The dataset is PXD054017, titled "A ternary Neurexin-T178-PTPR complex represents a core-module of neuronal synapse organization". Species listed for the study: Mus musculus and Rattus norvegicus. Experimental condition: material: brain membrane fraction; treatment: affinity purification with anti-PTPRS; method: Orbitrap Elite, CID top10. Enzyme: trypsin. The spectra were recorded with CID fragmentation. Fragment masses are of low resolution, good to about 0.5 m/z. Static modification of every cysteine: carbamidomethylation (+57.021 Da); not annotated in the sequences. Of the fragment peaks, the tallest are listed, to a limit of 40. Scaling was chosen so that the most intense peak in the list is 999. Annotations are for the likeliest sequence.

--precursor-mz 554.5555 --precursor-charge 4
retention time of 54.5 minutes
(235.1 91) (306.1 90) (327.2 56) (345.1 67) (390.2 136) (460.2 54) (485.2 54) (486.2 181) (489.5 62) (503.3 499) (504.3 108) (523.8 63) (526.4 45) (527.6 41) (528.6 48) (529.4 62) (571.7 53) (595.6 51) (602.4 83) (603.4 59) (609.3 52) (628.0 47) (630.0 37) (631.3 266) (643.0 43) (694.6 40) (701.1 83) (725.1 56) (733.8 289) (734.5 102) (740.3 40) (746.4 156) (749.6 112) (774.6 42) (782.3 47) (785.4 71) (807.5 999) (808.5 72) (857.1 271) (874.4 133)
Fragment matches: y3 390.2, y4-H2O 485.2, y4-NH3 486.2, y4 503.3, y4 isotope 504.3, y5 602.4, b12²⁺ 733.8, y12-H2O²⁺ 746.4, y6 749.6, b13²⁺ 807.5, b14²⁺ 857.1
Match: LITHLKPHTFYN[+0.9840]FVLTNR
Certainty: low
Precursor neutral mass: 2214.193 Da